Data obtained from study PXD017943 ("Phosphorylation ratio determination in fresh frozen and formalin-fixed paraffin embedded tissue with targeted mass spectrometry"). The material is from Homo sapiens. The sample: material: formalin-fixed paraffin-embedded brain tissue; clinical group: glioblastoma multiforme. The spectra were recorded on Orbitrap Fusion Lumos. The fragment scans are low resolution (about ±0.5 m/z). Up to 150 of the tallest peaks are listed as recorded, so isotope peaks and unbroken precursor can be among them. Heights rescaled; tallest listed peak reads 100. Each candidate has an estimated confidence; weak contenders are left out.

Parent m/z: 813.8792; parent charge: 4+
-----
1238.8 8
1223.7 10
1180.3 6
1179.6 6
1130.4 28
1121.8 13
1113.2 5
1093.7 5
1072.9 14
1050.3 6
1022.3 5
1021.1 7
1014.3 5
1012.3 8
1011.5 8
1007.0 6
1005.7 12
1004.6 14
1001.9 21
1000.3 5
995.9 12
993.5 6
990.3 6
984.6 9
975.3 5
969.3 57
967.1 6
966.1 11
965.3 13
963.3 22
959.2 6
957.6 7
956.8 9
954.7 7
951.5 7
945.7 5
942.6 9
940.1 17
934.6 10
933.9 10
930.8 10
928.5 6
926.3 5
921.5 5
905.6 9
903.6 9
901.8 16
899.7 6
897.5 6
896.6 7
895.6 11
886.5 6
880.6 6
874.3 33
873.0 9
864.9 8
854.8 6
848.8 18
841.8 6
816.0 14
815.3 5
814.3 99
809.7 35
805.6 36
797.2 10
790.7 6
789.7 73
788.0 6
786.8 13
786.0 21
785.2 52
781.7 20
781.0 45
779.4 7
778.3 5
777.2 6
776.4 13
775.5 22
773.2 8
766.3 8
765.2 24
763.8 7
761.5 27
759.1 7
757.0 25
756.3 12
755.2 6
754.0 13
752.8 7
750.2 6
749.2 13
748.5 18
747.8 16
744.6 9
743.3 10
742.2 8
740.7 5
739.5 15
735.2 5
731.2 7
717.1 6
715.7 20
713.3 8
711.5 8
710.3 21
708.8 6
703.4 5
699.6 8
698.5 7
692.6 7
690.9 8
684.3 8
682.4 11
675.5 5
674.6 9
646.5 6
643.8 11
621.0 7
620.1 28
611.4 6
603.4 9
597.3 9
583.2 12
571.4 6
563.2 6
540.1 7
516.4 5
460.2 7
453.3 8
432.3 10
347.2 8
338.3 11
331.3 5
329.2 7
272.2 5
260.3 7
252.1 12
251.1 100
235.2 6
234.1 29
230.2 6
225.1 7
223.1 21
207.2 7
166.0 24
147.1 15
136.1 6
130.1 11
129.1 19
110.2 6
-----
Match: LHSDSGISVDSQS[Phospho]LHDQQPHTQTASGQALK
Posterior probability: 0.65
Close rivals: LHSDSGISVDS[Phospho]QSLHDQQPHTQTASGQALK 0.35
Same sequence; the site is what is uncertain.
Protein's organism: Homo sapiens
Fragment matches, taking the likeliest candidate: 147.1 y1, 260.3 y2, 331.3 y3, 516.4 y5, 603.4 y6, 775.5 y8, 903.6 y9, 1004.6 y10, 1238.8 y12, 805.6 y15^2+, 874.3 y16^2+, 583.2 y16^3+, 930.8 y17^2+, 1121.8 y20^2+, 251.1 b2, 338.3 b3, 453.3 b4, 540.1 b5, 597.3 b6, 710.3 b7, 1011.5 b10, 129.1 y1-18, 779.4 b8-18, 773.2 b15-98^2+, 959.2 b18-98^2+, 223.1 a2, 789.7 prec-98^4+, 809.7 prec-18^4+, 110.2 imm(H), 776.4 y8 isotope